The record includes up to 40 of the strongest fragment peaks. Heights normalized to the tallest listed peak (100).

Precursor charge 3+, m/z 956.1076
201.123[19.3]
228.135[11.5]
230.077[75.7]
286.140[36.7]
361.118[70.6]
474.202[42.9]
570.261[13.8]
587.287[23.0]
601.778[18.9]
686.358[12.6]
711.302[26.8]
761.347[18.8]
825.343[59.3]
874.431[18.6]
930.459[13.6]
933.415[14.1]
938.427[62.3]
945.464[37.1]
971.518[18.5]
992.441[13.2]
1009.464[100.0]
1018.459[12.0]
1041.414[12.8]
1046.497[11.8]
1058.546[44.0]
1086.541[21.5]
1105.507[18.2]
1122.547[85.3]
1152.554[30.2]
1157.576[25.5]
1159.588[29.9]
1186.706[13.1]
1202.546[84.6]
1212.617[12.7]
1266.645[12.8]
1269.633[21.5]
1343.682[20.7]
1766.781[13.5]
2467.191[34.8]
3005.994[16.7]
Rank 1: DNMLLVDDAINDDNSVIAINSNTM(ox)DK [fairly confident]
Mods: oxidation on M24
Chemical formula: C116H192N32O48S2
Precursor error: +0.1 ppm
Intensity explained: 59%
Bond coverage: 11 of 25
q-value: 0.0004
Protein: Cell division control protein 48 (CDC48, P25694)
Location: 33-58
Taxon: Saccharomyces cerevisiae
Neutral mass: 2865.301 Da
Order not shown by the fragments: D1-N2, D7-I10, N11-V16, S21-K26
Fragment ions:
228.14	internal IN
230.08	b2
361.12	b3
474.20	b4
570.26	b5-NH3
587.29	b5
686.36	b6
711.30	y6
761.35	y7-CH4SO
825.34	y7
874.43	y8-CH4SO
938.43	y8
945.46	y9-CH4SO
992.44	y9-NH3
1009.46	y9
1058.55	y10-CH4SO
1122.55	y10
1766.78	y16

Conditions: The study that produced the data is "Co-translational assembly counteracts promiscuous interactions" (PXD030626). The sample was obtained from Saccharomyces cerevisiae. Recorded for this sample: material: affinity pull-down eluate. The protein sample was treated with trypsin for digestion. The measurements were made on Orbitrap Fusion Lumos. Processing: isotope clusters collapsed and converted to charge 1; other peaks left as measured.